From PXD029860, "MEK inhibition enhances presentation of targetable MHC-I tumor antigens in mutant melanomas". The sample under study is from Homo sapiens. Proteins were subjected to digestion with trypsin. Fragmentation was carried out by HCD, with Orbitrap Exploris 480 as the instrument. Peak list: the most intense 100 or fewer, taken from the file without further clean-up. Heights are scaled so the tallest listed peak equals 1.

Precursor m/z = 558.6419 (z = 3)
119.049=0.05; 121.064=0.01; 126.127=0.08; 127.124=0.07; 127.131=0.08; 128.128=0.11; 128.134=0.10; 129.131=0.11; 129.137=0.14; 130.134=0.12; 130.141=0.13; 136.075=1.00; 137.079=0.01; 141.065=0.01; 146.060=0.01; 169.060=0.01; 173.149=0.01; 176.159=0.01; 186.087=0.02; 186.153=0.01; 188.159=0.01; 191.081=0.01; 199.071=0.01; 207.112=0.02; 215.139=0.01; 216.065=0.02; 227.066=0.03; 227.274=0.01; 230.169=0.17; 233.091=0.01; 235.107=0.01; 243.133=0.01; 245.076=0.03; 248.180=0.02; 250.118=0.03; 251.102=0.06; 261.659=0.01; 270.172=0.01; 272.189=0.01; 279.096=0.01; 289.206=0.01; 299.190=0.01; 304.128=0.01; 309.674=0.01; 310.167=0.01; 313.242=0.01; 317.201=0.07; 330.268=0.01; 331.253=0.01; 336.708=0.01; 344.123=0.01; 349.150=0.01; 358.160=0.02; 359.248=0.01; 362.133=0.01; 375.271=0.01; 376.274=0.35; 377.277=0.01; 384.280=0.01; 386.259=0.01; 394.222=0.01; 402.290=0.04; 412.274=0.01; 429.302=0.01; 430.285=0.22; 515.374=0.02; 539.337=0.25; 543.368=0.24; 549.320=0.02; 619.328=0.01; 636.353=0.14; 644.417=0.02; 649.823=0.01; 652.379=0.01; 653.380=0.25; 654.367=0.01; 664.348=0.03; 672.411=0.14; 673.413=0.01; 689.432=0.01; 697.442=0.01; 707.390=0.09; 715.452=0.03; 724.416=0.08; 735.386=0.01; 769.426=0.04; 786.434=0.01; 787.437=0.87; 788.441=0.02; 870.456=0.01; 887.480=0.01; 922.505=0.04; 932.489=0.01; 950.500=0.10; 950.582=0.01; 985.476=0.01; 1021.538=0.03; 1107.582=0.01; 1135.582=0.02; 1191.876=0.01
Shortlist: {"[+229.1629]-SILEDYANYK[+229.1629]": 0.99}
Molecular formula: C71[13C]8H122N14[15N]2O23; Mass error: -2.3 ppm; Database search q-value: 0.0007; Source protein: Mortality factor 4-like protein 1 (MORF4L1, Q9UBU8); Protein positions: 231-240; Taxon: Homo sapiens; Termini: one end was not made by the enzyme
Ion assignments: 136.075: imm Y; 787.437: b5; 376.274: y1; 653.380: y3; 539.337: y2; 543.368: b3; 430.285: b2; 230.169: cleaved tag; 672.411: b4; 129.137: reporter; 636.353: y3-NH3; 130.141: reporter; 130.134: reporter; 129.131: reporter; 128.128: reporter; 128.134: reporter; 950.500: b6; 707.390: y4-NH3; 724.416: y4; 127.131: reporter; 126.127: reporter; 317.201: b1; 127.124: reporter; 251.102: internal DY-CO; 922.505: a6; 402.290: a2; 769.426: b5-H2O; 227.066: internal ED-H2O; 245.076: internal ED; 1021.538: b7; 788.441: b5 13C; 207.112: internal YA-CO; 644.417: a4; 515.374: a3; 186.087: internal AN; 1135.582: b8; 358.160: internal LED; 412.274: b2-H2O; 870.456: y5-NH3; 137.079: imm Y 13C; 270.172: y2^2; 243.133: internal LE; 279.096: internal DY; 235.107: internal YA; 289.206: a1; 349.150: internal YAN; 215.139: internal LE-CO; 359.248: y1-NH3; 932.489: b6-H2O; 985.476: y6-NH3; 377.277: y1 13C; 887.480: y5; 673.413: b4 13C; 1107.582: a8; 261.659: y2-NH3^2